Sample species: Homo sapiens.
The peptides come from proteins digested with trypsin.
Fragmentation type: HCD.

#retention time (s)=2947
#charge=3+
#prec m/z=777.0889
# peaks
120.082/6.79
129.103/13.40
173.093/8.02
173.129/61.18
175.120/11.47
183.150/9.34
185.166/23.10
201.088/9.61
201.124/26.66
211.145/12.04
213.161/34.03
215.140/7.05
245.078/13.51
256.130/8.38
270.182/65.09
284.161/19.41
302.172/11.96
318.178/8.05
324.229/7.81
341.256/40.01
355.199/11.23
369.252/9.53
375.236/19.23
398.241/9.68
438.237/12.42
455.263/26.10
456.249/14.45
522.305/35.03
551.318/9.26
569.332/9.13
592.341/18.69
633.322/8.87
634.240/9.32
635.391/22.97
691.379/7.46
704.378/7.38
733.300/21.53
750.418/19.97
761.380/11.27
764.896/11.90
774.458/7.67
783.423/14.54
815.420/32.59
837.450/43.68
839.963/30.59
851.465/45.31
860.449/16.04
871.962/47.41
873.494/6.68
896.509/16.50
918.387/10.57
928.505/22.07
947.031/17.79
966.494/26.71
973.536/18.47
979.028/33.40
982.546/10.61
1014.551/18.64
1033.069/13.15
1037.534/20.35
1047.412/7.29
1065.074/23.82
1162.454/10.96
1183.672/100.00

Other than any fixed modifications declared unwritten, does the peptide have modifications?
Yes. What should be reported: oxidation on M9.

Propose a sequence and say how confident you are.
SLTATILTM(ox)SSSRLPGLEGPGPK, confident

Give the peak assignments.
y4 = 398.241, y5 = 455.263, y9 = 851.465, y14^2 = 691.379, y15^2 = 764.896, y16^2 = 815.420, y17^2 = 871.962, y18^2 = 928.505, y19^2 = 979.028, y20^2 = 1014.551, y21^2 = 1065.074, b2 = 201.124, b3 = 302.172, y1-18 = 129.103, y5-17 = 438.237, y16-64^2 = 783.423, y17-64^2 = 839.963, y18-64^2 = 896.509, y19-64^2 = 947.031, y20-64^2 = 982.546, y21-64^2 = 1033.069, b3-18 = 284.161, b4-18 = 355.199, b5-18 = 456.249, b6-18 = 569.332, a2 = 173.129

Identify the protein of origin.
Class A basic helix-loop-helix protein 15 (BHLHA15, Q7RTS1), residues 126 to 148.

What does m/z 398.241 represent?
m/z: 398.241 | Ion: y4 | Description: the last 4 residues (PGPK), charge 1+

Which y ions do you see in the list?
y4, y5, y9, y14, y15, y16, y17, y18, y19, y20 and y21.